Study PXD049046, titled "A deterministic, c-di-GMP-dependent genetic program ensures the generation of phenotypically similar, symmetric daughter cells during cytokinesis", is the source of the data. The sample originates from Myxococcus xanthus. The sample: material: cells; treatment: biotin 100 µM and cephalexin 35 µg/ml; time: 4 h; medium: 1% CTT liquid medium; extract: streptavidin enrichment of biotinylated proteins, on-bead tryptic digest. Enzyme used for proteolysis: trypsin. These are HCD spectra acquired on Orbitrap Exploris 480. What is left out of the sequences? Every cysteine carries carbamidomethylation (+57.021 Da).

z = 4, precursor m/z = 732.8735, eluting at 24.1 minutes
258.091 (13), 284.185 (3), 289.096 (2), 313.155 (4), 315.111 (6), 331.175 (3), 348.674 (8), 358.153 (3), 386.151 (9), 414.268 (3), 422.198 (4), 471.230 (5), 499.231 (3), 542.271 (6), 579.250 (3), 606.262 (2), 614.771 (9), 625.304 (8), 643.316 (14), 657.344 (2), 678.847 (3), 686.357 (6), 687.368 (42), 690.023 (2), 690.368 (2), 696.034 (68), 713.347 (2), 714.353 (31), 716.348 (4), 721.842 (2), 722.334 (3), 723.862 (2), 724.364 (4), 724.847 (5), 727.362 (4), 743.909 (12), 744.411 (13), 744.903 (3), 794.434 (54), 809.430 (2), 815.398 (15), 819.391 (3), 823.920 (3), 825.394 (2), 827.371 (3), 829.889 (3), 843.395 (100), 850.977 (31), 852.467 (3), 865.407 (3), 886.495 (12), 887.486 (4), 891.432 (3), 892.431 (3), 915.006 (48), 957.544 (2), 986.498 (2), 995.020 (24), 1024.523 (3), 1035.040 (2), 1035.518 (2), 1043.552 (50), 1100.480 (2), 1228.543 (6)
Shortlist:
1. NRAEATAEPCGAITLPGRNEQLQLYR (probable, 90%)
PTMs: only the fixed ones
Elemental formula: C123H202N40O41S
Mass error: -0.8 ppm
Matched intensity: 88%
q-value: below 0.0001
Precursor neutral mass: 2927.465 Da
Residues the ladder does not order: N1-E4, P16-R26
Matched peaks:
- int(PC), 258.091
- int(CGA), 289.096
- b6-H2O++, 313.155
- int(PCG), 315.111
- b7-H2O++, 348.674
- int(PCGA), 386.151
- b8++, 422.198
- b4, 471.230
- int(PCGAI), 499.231
- b5, 542.271
- b11++, 579.250
- b12-NH3++, 606.262
- b12++, 614.771
- b6-H2O, 625.304
- b6, 643.316
- a7, 686.357
- y11++, 687.368
- y18+++, 696.034
- b7, 714.353
- b14++, 721.842
- y12++, 743.909
- y12++ M+1, 744.411
- y13++, 794.434
- a8, 815.398
- b8, 843.395
- y14++, 850.977
- y15++, 886.495
- y16++, 915.006
- y17-NH3++, 986.498
- y17++, 995.020
- y18-NH3++, 1035.040
- y18++, 1043.552
- b10, 1100.480
- b12, 1228.543